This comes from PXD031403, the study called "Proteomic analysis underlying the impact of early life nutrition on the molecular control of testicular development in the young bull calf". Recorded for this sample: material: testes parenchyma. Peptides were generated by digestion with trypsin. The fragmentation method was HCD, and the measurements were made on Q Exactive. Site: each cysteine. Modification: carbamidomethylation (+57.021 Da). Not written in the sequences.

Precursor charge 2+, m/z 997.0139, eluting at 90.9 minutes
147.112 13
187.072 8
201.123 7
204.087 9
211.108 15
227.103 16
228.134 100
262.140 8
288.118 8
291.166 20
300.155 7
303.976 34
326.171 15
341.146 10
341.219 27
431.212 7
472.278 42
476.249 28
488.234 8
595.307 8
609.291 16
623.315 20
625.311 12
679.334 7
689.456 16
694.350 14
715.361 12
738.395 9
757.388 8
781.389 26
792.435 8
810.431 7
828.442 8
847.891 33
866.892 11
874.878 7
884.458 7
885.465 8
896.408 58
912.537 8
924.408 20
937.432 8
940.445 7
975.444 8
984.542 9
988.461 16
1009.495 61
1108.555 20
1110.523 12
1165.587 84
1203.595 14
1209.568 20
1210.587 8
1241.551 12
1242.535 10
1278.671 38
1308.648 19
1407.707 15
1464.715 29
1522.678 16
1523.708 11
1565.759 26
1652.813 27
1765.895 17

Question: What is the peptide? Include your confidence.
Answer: VQLSTGELGVIDSAFGQSGK
ID confidence: 0.99

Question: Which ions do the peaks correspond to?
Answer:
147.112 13 y1
187.072 8 internal GE
201.123 7 internal LS
204.087 9 ?
211.108 15 b2-NH3
227.103 16 ?
228.134 100 b2
262.140 8 ?
288.118 8 internal TGE
291.166 20 y3
300.155 7 internal GEL
303.976 34 ?
326.171 15 ?
341.146 10 ?
341.219 27 b3
431.212 7 ?
472.278 42 ?
476.249 28 y5
488.234 8 ?
595.307 8 ?
609.291 16 ?
623.315 20 y6
625.311 12 ?
679.334 7 ?
689.456 16 ?
694.350 14 y7
715.361 12 b7
738.395 9 ?
757.388 8 ?
781.389 26 y8
792.435 8 ?
810.431 7 b8-H2O
828.442 8 b8
847.891 33 ?
866.892 11 ?
874.878 7 ?
884.458 7 ?
885.465 8 b9
896.408 58 y9
912.537 8 ?
924.408 20 ?
937.432 8 ?
940.445 7 ?
975.444 8 ?
984.542 9 b10
988.461 16 ?
1009.495 61 y10
1108.555 20 y11
1110.523 12 ?
1165.587 84 y12
1203.595 14 ?
1209.568 20 ?
1210.587 8 ?
1241.551 12 ?
1242.535 10 ?
1278.671 38 y13
1308.648 19 ?
1407.707 15 y14
1464.715 29 y15
1522.678 16 ?
1523.708 11 ?
1565.759 26 y16
1652.813 27 y17
1765.895 17 y18

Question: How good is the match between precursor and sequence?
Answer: Calculation gives m/z 997.0155, hence an error of -1.6 ppm.

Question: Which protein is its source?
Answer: Selenocysteine-specific elongation factor (EEFSEC, A0AAA9TPD5), residues 502 to 521.